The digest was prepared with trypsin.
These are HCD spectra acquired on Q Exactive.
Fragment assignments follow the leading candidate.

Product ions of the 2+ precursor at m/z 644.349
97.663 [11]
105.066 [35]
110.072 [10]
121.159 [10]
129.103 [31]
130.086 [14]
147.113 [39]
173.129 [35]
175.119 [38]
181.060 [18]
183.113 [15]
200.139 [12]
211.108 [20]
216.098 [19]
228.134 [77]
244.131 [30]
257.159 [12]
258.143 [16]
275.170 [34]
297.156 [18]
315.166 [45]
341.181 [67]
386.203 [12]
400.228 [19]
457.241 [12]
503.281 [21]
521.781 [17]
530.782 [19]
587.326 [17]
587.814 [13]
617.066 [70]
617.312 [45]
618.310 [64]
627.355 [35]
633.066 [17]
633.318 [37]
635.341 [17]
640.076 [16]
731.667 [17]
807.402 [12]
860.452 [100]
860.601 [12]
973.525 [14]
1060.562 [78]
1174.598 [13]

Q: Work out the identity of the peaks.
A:
* 129.103 = y(1)-H2O
* 130.086 = y(1)-NH3
* 147.113 = y(1)
* 200.139 = a(2)
* 211.108 = b(2)-NH3
* 228.134 = b(2)
* 257.159 = y(2)-H2O
* 258.143 = y(2)-NH3
* 275.170 = y(2)
* 297.156 = b(3)-H2O
* 315.166 = b(3)
* 386.203 = y(3)-H2O
* 457.241 = K(+114.04)DV internal
* 503.281 = y(4)
* 521.781 = y(8)-H2O^2
* 530.782 = y(8)^2
* 587.814 = y(9)^2
* 618.310 = y(5)
* 635.341 = p-H2O^2
* 860.452 = y(6)
* 973.525 = y(7)
* 1060.562 = y(8)
* 1174.598 = y(9)

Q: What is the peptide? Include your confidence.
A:
1. LNSIK(+114.04)DVEQK, secure, 99%

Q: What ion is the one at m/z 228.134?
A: The peak at m/z 228.134 is b(2): the first 2 residues (LN), charge 1+.

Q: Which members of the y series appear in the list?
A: y1, y2, y4, y5, y6, y7, y8 and y9.